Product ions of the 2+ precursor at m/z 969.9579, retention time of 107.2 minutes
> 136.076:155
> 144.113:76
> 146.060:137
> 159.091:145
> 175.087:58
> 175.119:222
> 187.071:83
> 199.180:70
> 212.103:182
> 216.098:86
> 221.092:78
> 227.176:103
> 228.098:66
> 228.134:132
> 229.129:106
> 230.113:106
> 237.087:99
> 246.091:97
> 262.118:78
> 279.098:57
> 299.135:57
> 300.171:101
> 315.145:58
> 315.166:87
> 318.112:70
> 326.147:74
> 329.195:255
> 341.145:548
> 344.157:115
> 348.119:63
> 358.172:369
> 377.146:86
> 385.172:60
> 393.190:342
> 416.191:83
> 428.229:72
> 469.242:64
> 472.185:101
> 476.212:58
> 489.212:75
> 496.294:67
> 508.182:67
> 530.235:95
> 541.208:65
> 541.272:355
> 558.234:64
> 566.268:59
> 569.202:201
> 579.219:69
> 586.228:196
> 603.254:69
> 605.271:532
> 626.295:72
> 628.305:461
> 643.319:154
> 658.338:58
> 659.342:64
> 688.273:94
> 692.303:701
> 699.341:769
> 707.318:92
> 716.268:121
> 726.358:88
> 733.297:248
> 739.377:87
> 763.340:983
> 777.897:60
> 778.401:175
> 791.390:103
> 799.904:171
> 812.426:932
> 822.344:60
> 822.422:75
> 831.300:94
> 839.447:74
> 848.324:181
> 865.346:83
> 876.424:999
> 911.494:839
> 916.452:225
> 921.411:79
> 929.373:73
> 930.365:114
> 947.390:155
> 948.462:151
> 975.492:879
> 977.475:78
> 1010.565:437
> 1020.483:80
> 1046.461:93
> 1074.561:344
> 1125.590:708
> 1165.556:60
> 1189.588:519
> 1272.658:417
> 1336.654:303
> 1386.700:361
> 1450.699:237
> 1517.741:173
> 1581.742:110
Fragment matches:
y1 +R	175.119
y3 +AM[+15.9949]	393.190
y5 +PD	605.271
y6 +S	692.303
y7 +A	763.340
y8 +I	876.424
y9 +V	975.492
y10 +V	1074.561
y11 +D	1189.588
y12 +F	1336.654
y13 +N	1450.699
y14 +M	1581.742
b2 +K[+43.0058]G	229.129
b3 +E	358.172
b4 +M	489.212
b5 +N	603.254
b7 +FD	865.346
y3-CH4SO	329.195
y5-CH4SO	541.272
y6-CH4SO	628.305
y7-CH4SO	699.341
y8-CH4SO	812.426
y9-CH4SO	911.494
y10-CH4SO	1010.565
y11-CH4SO	1125.590
y12-CH4SO	1272.658
y13-CH4SO	1386.700
y14-CH4SO	1517.741
b2-NH3	212.103
b3-NH3	341.145
b4-NH3	472.185
b5-NH3	586.228
b6-NH3	733.297
b7-NH3	848.324
b8-NH3	947.390
b9-NH3	1046.461
a1	144.113
internal-GE	187.071
internal-MN	246.091
internal-NF	262.118
internal-GEM	318.112
internal-NFD	377.146
internal-NFDV	476.212
internal-MNFD	508.182
Putative peptide: K[+43.0058]GEMNFDVVIASPDAM[+15.9949]R
Assignment confidence: very likely
Modified residues: carbamylation on K1 and oxidation on M16; Monoisotopic mass: 1937.8975 Da; Share of listed intensity explained: 74%; Precursor neutral mass: 1937.901 Da; Order not fixed by the main ion series: K1-G2, P13-D14, A15-M16

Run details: The proteins had been digested by trypsin. How were the spectra acquired? On Q Exactive HF, using HCD.